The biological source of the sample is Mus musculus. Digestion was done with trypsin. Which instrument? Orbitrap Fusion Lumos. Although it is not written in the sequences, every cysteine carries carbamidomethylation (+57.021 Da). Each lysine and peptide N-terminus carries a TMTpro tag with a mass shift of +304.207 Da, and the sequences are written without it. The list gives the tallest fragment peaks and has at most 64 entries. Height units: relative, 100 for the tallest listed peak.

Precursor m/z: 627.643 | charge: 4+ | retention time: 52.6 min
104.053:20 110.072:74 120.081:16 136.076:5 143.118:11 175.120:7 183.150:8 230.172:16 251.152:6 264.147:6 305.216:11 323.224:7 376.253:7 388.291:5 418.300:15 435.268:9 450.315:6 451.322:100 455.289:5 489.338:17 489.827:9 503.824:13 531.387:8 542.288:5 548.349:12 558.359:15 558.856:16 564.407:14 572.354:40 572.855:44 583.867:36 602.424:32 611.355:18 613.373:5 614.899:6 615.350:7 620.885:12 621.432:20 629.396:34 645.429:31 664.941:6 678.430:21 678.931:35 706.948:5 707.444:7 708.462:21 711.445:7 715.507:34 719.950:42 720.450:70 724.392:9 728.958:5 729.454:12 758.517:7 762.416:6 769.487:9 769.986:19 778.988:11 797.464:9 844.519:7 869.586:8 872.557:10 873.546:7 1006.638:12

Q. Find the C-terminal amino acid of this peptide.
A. K = lysine.

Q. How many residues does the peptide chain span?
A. It contains 18 residues.

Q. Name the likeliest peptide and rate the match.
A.
* ALLLPGHHLVTVMLSGIK: 99%

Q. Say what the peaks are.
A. 104.053 M immonium | 110.072 H immonium | 251.152 internal HL | 305.216 whole tag | 376.253 b1 | 451.322 y1 | 489.338 b2 | 503.824 b7^2 | 542.288 internal PGHHL | 564.407 y2 | 572.354 b8^2 | 572.855 b8^2 M+1 | 602.424 b3 | 621.432 y3 | 678.430 b10^2 | 708.462 y4 | 711.445 y17^3 | 715.507 b4 | 719.950 b11-H2O^2 | 720.450 b11-H2O^2 M+1 | 728.958 b11^2 | 769.487 b12-H2O^2 | 869.586 b6 | 1006.638 b7

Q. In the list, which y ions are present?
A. y1, y2, y3, y4 and y17.

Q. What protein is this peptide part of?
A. Staphylococcal nuclease domain-containing protein 1 (Snd1, Q78PY7), residues 210 to 227.

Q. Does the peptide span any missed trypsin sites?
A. Missed cleavages: none.

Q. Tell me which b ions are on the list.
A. b1, b2, b3, b4, b6, b7, b8, b10 and b11.